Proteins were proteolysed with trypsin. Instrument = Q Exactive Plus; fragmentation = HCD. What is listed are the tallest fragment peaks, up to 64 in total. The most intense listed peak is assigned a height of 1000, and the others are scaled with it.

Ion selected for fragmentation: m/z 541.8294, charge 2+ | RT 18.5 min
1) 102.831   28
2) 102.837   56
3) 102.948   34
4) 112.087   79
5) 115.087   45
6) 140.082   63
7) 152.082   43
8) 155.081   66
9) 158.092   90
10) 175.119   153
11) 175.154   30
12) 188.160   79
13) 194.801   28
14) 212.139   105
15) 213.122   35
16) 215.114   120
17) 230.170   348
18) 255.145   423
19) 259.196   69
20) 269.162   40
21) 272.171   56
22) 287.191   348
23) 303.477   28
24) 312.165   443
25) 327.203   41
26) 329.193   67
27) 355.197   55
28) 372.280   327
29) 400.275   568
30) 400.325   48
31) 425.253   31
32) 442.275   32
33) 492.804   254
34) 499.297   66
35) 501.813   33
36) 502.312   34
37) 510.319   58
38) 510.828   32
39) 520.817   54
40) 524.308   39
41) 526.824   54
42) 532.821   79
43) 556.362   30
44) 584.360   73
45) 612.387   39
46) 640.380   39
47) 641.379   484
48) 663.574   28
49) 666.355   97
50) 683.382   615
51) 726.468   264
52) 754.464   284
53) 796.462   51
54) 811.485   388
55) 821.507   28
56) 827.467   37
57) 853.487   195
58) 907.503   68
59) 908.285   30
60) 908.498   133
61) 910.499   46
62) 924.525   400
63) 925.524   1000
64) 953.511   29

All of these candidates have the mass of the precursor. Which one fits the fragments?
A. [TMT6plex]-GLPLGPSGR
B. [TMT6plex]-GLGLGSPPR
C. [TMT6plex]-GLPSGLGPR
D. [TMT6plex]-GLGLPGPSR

C ([TMT6plex]-GLPSGLGPR). The number of matched b and y ions is 5 for A, 7 for B, 13 for C and 6 for D.

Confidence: 0.99
Fragment annotation: {"imm(R-NH3)": 112.087, "internal GP": 155.081, "y1-NH3": 158.092, "y1": 175.119, "tag ion": 230.170, "y2-NH3": 255.145, "a1": 259.196, "y2": 272.171, "b1": 287.191, "y3-NH3": 312.165, "y3": 329.193, "internal LPSG": 355.197, "a2": 372.280, "b2": 400.275, "y4-NH3": 425.253, "y4": 442.275, "y5": 499.297, "parent-H2O 2+": 532.821, "a4": 556.362, "b4": 584.360, "b5": 641.379, "y7-NH3": 666.355, "y7": 683.382, "a6": 726.468, "b6": 754.464, "y8": 796.462, "b7": 811.485}